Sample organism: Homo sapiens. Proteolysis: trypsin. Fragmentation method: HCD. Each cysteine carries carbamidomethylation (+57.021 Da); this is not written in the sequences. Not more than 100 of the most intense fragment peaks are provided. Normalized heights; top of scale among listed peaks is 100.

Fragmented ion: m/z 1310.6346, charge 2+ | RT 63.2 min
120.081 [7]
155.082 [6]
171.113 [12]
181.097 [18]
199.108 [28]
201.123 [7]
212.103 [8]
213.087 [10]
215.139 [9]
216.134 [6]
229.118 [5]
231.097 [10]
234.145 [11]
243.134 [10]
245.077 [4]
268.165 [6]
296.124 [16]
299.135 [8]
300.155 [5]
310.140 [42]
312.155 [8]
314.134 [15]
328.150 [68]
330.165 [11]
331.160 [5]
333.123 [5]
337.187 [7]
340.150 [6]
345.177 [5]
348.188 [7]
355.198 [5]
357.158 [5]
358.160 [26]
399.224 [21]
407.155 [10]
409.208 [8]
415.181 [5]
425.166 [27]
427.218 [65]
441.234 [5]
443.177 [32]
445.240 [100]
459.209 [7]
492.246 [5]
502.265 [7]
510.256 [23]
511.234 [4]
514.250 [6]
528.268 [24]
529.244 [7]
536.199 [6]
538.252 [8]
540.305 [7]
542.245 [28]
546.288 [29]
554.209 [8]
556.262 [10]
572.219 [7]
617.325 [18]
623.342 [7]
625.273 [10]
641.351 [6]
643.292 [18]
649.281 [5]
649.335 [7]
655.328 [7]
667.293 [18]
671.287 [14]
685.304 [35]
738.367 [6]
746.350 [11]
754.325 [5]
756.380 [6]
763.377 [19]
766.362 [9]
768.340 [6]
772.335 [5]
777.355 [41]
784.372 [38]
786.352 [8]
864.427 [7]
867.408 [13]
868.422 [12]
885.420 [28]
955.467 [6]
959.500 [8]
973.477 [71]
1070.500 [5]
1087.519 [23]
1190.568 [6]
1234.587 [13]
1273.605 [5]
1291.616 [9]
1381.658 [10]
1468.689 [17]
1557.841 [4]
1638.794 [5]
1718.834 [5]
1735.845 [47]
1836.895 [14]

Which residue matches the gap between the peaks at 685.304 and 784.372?
That is a gap of 99.068, so it matches valine (V) (residue mass 99.068).

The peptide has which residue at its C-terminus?
Lysine, i.e. K.

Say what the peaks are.
445.240 y4+
973.477 y9+
328.150 internal PTE
427.218 internal PTEV
1735.845 y16+
310.140 internal PTE-H2O
777.355 y7+
784.372 b7+
685.304 b6+
443.177 internal EDPT
546.288 y5+
199.108 internal PT
885.420 b8+
358.160 b3+
528.268 a5+
1087.519 y10+
181.097 internal PT-H2O
667.293 b6-H2O+
617.325 y6+
1468.689 y13+
296.124 internal DPT-H2O
314.134 internal DPT
1836.895 y17+
867.408 b8-H2O+
1234.587 y11+
868.422 y16++
171.113 internal GL
234.145 y2+
330.165 a3+
556.262 b5+
1381.658 y12+
213.087 internal DP
243.134 b2+
231.097 internal TE
215.139 a2+
766.362 b7-H2O+
299.135 internal PNS
538.252 b5-H2O+
212.103 internal NP
649.335 internal PGLSFF
348.188 y3+
502.265 internal PGLSF
120.081 Imm-F
201.123 internal VT
529.244 internal PVCAT
756.380 a7+
268.165 internal PGL
155.082 internal PG
216.134 y2-H2O+
955.467 y9-H2O+
340.150 b3-H2O+
355.198 internal VTPG
1718.834 y16-NH3+
357.158 internal PVC
331.160 y3-NH3+
229.118 internal EV
1070.500 y10-NH3+
1638.794 y15+
333.123 internal CAT
245.077 internal ED

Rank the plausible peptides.
1) LEDPTEVTPGLSFFNPVCATPNSK (99%)

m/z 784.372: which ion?
What appears at m/z 784.372 is b7+, namely the first 7 residues (LEDPTEV), charge 1+.

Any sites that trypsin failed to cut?
None.

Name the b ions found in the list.
b2, b3, b5, b6, b7 and b8.

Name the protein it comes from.
Chromosome-associated kinesin KIF4A (KIF4A, O95239), residues 1142 to 1165 (not unique: other genes encoding it, 1).